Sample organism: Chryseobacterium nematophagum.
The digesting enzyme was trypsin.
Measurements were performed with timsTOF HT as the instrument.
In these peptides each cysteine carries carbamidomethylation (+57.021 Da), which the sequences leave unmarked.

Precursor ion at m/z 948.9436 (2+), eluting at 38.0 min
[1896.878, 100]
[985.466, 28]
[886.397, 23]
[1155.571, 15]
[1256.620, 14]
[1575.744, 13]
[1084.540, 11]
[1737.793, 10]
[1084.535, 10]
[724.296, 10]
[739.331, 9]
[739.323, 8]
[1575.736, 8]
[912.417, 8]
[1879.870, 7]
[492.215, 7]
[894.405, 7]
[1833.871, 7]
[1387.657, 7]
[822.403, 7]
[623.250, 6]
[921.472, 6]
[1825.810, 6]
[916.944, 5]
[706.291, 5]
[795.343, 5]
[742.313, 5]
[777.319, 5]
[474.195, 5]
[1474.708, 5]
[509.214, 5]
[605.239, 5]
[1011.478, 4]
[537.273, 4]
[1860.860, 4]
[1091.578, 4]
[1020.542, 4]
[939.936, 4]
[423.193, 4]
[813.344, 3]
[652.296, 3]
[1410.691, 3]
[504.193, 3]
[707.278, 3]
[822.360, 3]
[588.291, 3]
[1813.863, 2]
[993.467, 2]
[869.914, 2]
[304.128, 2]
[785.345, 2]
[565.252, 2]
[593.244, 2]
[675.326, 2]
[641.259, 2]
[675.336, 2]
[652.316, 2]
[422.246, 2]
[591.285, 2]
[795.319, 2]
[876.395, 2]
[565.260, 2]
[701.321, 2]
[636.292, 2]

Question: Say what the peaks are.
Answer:
422.246	y3 +M[Oxidation]KK
537.273	y4 +D
652.296	y5 +D
739.331	y6 +S
886.397	y7 +F
985.466	y8 +V
1084.535	y9 +V
1155.571	y10 +A
1256.620	y11 +T
1387.657	y12 +M
1474.708	y13 +S
1575.736	y14 +T
869.914	y15^2 +Y
1825.810	y16 +S
423.193	b4
641.259	b6 +SM
742.313	b7 +T
813.344	b8 +A
912.417	b9 +V
1011.478	b10 +V
822.403	y7-CH4SO
921.472	y8-CH4SO
1020.542	y9-CH4SO
1091.578	y10-CH4SO
1410.691	y13-CH4SO
304.128	b3-H2O
492.215	b5-H2O
623.250	b6-H2O
724.296	b7-H2O
795.343	b8-H2O
894.405	b9-H2O
993.467	b10-H2O
785.345	a8
916.944	precursor-CH4SO^2
939.936	precursor-H2O^2
1896.878	precursor

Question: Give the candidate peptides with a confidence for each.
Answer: ASYTSMTAVVFSDDM[Oxidation]KK (prob. 99%)